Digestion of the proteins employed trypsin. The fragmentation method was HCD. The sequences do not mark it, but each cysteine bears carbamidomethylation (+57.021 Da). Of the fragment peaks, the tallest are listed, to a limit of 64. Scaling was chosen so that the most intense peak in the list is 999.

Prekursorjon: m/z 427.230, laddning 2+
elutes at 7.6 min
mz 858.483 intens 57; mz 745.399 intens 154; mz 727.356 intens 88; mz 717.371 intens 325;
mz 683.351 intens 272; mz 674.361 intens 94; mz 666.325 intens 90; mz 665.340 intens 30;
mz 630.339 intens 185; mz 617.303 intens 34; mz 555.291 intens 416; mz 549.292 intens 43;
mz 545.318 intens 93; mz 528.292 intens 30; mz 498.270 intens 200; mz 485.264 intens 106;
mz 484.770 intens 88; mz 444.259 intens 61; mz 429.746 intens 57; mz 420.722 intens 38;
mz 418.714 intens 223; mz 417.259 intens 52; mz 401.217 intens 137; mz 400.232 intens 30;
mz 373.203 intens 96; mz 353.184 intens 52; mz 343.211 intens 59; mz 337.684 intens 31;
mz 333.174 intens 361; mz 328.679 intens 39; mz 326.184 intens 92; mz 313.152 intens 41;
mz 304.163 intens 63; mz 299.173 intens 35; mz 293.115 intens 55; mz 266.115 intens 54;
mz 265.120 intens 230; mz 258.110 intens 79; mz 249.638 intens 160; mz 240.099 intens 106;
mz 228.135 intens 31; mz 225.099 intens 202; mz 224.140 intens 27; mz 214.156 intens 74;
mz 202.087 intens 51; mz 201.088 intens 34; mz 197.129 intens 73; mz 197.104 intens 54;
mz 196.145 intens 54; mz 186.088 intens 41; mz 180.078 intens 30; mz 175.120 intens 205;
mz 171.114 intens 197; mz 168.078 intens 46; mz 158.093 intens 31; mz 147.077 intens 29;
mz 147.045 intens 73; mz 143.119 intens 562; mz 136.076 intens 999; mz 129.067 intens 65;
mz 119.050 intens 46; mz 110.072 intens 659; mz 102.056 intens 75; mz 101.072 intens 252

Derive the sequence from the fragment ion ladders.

The precursor has m/z 427.230 and charge 2+, which gives a neutral mass of 852.445 Da.

y ions: C-terminus first, starting mass water plus a proton (19.018):
y1 175.120: +156.102 = R
y2 304.163: +129.043 = E
y3 401.217: +97.054 = P
y4 498.270: +97.053 = P
y5 555.291: +57.021 = G
y6 683.351: +128.060 = Q
Remaining mass between the last y ion and MH+: 170.10 = possibly A + V, or G + L/I

Reading the b ions from the N-terminus, with a proton (1.007) as the start:
b2 171.114: +170.107 = possibly A + V, or G + L/I
b3 299.173: +128.059 = Q

From these steps alone: [gap 170.107]QGPPER.

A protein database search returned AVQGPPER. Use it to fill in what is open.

170.107: AV, 170.106 by calculation
Calculated mass 852.445 Da; observed 852.445 Da.

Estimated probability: 99%
Assigned peaks: 101.072 is immonium Q, 102.056 is immonium E, 143.119 is a(2), 158.093 is y(1)-NH3, 171.114 is b(2), 175.120 is y(1), 249.638 is y(4)++, 299.173 is b(3), 304.163 is y(2), 333.174 is y(6)-H2O++, 401.217 is y(3), 418.714 is p-NH3++, 498.270 is y(4), 555.291 is y(5), 665.340 is y(6)-H2O, 666.325 is y(6)-NH3, 683.351 is y(6)